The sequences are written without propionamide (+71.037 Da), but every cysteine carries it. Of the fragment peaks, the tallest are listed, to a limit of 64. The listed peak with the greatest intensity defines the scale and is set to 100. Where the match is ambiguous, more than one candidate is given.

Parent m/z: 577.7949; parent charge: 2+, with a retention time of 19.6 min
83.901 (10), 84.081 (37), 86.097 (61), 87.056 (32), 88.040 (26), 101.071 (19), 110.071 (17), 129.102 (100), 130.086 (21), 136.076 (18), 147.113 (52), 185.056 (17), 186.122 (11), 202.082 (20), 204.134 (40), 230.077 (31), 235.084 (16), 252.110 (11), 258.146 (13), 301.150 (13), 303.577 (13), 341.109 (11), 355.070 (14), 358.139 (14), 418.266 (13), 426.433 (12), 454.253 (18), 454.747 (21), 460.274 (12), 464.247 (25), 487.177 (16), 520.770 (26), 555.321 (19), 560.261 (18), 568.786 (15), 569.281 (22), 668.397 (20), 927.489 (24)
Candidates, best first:
1) NDQEIHTLGK, probability 0.99
Mods: none
Chemical formula: C48H79N15O18
Precursor mass error: +2.2 ppm
Intensity explained: 75%
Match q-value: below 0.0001
Observed mass: 1153.575 Da
Residues the ladder does not order: T7-L8
Peak identities: 84.081 -> K-NH3 immonium, 86.097 -> L/I immonium, 87.056 -> a_1, 88.040 -> D immonium, 101.071 -> Q immonium, 110.071 -> H immonium, 129.102 -> y_1-H2O, 130.086 -> y_1-NH3, 147.113 -> y_1, 186.122 -> y_2-H2O, 202.082 -> a_2, 204.134 -> y_2, 230.077 -> b_2, 341.109 -> b_3-NH3, 358.139 -> b_3, 418.266 -> y_4, 454.253 -> y_8-H2O²⁺, 454.747 -> y_8-NH3²⁺, 487.177 -> b_4, 520.770 -> y_9²⁺, 555.321 -> y_5, 568.786 -> precursor-H2O²⁺, 569.281 -> precursor-NH3²⁺, 668.397 -> y_6

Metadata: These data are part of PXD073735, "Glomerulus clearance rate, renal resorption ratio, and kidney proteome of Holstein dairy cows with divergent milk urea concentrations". Taxon: Bos taurus. Kidney cortex and medulla powder was lysed, separated by SDS-PAGE, and each lane cut into 10 slices for in-gel trypsin digestion. Peptides were run on EASY-nLC 1200 C18 nanoLC with a Q Exactive HF Orbitrap; slice data merged per animal. The sample: strain: German Holstein; material: kidney cortex and medulla; medium: total mixed ration, 15% crude protein. The peptides come from proteins digested with trypsin. These spectra were measured on Q Exactive HF.